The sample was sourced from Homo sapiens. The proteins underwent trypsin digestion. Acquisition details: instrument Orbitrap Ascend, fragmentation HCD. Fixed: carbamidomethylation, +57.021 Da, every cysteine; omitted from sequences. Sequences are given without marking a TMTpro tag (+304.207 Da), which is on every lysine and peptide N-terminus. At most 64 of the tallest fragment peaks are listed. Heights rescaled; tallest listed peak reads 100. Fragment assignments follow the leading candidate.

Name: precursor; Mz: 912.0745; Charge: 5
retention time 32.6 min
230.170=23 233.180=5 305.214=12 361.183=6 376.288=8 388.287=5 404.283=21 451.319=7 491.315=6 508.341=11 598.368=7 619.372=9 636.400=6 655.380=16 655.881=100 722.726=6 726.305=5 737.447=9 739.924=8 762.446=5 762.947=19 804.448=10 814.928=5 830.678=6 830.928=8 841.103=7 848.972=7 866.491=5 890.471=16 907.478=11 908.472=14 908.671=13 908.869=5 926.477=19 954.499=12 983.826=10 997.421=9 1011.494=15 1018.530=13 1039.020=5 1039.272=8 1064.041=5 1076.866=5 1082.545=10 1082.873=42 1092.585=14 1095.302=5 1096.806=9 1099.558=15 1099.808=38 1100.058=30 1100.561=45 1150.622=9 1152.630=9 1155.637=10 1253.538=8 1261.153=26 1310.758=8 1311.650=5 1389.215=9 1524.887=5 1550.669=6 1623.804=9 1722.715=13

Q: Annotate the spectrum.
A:
451.319: y1+
508.341: y2+
636.400: y3+
737.447: y4+
866.491: y5+
1092.585: y7+
1524.887: y8+
762.947: y8++
848.972: y10++
722.726: y14+++
1261.153: y17++
841.103: y17+++
907.478: y19+++
1389.215: y20++
926.477: y20+++
983.826: y22+++
1623.804: y25++
1082.873: y25+++
404.283: b1+
491.315: b2+
619.372: b3+
598.368: b6++
1310.758: b7+
655.881: b7++
739.924: b9++
804.448: b10++
890.471: b12++
954.499: b14++
1018.530: b15++
1011.494: b24+++
376.288: a1+
908.472: prec-H2O^5
908.671: prec-NH3^5
305.214: intact tag
908.869: prec-NH3^5 13C

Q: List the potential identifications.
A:
* VSQGSKDPAEGDGAQPEETPRDGDKPEETQGK (99%)

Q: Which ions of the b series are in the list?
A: b1, b2, b3, b6, b7, b9, b10, b12, b14, b15 and b24.

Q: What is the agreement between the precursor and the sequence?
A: Error in ppm: -1.3 (calculated m/z 912.0757).

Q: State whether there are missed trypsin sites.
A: The enzyme failed to cut after K6 and R21, giving a count of 2.

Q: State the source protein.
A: Neutral alpha-glucosidase AB (GANAB, Q14697), residues 186 to 217.